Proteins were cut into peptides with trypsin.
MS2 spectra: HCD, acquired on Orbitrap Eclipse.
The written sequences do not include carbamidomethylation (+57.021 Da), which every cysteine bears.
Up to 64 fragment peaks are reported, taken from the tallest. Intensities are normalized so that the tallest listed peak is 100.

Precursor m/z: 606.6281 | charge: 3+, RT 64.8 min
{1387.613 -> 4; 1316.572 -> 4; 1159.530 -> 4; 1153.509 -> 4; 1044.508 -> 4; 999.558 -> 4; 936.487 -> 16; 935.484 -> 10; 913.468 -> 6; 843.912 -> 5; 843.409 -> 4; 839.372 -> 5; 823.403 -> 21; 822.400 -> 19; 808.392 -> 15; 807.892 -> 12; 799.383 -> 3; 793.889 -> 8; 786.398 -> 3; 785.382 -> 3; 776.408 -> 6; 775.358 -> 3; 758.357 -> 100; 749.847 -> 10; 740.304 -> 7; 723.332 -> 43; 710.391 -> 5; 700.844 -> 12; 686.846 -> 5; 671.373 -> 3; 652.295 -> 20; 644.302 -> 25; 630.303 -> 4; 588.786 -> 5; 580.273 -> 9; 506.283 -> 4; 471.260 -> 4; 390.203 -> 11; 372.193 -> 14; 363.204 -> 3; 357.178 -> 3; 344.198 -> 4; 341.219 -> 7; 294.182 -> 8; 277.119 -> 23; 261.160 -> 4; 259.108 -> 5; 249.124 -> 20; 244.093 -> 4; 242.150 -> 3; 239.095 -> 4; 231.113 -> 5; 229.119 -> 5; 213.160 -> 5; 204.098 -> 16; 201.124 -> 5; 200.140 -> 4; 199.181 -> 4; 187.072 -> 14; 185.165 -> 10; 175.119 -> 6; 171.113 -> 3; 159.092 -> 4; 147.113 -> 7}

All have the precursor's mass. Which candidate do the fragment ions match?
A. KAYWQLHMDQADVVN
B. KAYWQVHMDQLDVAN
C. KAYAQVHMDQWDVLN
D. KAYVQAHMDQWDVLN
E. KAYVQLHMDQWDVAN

It's B: KAYWQVHMDQLDVAN. b and y ions matched to peaks: 4 for A, 13 for B, 4 for C, 4 for D and 7 for E.

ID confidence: high, 99%
Peak annotations: b12^2+ = 758.357, b10^2+ = 644.302, y2 = 204.098, b13^2+ isotope = 808.392, y2-NH3 = 187.072, b11^2+ = 700.844, b13^2+ = 807.892, b12-NH3^2+ = 749.847, b9^2+ = 580.273, b6 = 776.408, b7 = 913.468, b14^2+ isotope = 843.912, b2 = 200.140, b8 = 1044.508, immonium W = 159.092, b14^2+ = 843.409, b9 = 1159.530, DQL internal = 357.178, b3 = 363.204, b13-NH3^2+ = 799.383